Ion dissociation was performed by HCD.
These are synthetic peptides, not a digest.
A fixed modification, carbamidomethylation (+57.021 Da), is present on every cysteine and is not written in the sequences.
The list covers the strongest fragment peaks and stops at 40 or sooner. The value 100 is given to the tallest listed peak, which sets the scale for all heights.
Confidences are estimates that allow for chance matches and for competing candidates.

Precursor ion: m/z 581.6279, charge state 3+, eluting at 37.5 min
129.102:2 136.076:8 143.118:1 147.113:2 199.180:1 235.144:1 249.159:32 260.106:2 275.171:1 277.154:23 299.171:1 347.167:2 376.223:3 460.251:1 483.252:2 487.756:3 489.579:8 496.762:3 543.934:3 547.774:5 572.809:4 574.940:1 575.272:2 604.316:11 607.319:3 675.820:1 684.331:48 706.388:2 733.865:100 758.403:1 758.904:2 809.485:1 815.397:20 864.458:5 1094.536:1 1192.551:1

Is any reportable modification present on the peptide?
Modifications to report: none.

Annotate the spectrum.
147.113 y1, 275.171 y2, 483.252 y8++, 1094.536 y9, 547.774 y9++, 604.316 y10++, 684.331 y11++, 733.865 y12++, 489.579 y12+++, 815.397 y13++, 543.934 y13+++, 277.154 b2, 376.223 b3, 129.102 y1-H2O, 675.820 y11-NH3++, 249.159 a2, 260.106 int(VC), 136.076 imm. Y

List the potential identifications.
1. LYVCIECGRAFVQK: almost certain